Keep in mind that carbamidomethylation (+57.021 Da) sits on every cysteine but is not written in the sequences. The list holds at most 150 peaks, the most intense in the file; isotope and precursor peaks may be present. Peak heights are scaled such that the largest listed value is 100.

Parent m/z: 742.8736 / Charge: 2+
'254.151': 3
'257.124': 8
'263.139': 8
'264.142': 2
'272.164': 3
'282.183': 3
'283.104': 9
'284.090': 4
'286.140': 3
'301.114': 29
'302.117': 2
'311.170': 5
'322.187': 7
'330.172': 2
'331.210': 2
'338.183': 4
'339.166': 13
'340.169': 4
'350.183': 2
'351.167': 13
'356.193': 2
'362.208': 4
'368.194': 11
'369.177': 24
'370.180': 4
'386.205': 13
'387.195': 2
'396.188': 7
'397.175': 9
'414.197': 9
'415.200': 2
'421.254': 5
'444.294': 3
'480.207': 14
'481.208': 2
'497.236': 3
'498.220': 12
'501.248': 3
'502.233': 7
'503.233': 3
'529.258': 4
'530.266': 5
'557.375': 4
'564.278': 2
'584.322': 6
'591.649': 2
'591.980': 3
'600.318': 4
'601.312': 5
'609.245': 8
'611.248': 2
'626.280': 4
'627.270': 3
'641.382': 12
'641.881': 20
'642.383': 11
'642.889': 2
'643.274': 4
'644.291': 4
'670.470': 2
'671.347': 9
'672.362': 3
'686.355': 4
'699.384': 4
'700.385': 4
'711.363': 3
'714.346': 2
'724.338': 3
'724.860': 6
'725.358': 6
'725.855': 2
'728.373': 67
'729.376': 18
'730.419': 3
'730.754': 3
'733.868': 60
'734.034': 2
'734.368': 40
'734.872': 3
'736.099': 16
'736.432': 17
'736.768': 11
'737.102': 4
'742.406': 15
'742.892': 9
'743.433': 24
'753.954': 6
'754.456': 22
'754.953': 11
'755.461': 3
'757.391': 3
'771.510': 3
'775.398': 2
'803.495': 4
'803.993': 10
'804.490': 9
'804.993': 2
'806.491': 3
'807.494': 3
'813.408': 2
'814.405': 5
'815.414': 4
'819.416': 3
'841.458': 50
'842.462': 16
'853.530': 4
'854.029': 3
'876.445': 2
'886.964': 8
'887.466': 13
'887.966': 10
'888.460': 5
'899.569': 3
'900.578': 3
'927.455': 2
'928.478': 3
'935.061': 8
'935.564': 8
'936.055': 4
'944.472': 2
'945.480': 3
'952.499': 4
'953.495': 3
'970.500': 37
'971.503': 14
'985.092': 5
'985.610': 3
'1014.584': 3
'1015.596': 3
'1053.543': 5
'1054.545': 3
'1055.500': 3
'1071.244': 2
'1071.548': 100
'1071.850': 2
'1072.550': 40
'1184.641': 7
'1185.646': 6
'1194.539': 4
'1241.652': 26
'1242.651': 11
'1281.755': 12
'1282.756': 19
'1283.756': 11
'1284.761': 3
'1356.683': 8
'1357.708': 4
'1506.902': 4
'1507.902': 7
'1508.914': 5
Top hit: QDGITELGSYVFR - secure, 99%
Calculated mass: 1483.7307 Da; Share of listed intensity explained: 52%; Backbone bonds with an ion: 11 of 12; Protein match: Conserved domain protein (MXAN_0751, Q1DEA6); Organism: Myxococcus xanthus; Residues the ladder does not order: F12-R13
Peak identities:
263.139 → int(YV)
264.142 → int(YV) isotope
283.104 → b3-H2O
284.090 → b3-NH3
286.140 → int(DGI)
301.114 → b3
302.117 → b3 isotope
322.187 → y2
386.205 → a4
396.188 → b4-H2O
397.175 → b4-NH3
414.197 → b4
415.200 → b4 isotope
421.254 → y3
497.236 → b5-H2O
498.220 → b5-NH3
584.322 → y4
626.280 → b6-H2O
627.270 → b6-NH3
644.291 → b6
671.347 → y5
728.373 → y6
729.376 → y6 isotope
733.868 → p-H2O++
734.368 → p-H2O++ isotope
734.872 → p-H2O++ 2nd isotope
814.405 → b8
815.414 → b8 isotope
841.458 → y7
842.462 → y7 isotope
952.499 → y8-H2O
953.495 → y8-H2O isotope
970.500 → y8
971.503 → y8 isotope
1053.543 → y9-H2O
1054.545 → y9-H2O isotope
1071.548 → y9
1072.550 → y9 isotope
1184.641 → y10
1185.646 → y10 isotope
1241.652 → y11
1242.651 → y11 isotope
1356.683 → y12
Looks chimeric with: QQVYVVPKPGLDQTLLLVGR, charge 3, m/z 741.77; its peaks: b2 257.124, y3 331.210, b3 356.193, y4 444.294, y5 557.375, y7 771.510, y8 899.569, y12 1281.755, y14 1506.902

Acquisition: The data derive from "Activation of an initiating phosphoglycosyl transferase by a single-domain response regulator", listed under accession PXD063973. In terms of species, the sample is from Myxococcus xanthus DK 1622. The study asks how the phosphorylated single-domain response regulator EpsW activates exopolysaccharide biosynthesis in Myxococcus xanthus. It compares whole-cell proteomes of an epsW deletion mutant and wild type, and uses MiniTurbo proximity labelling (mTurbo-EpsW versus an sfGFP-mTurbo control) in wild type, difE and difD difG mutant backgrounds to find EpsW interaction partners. Conditions of this sample: strain: DK1622 background; material: cells. The protease used was trypsin. Instrument: Orbitrap Exploris 480, HCD.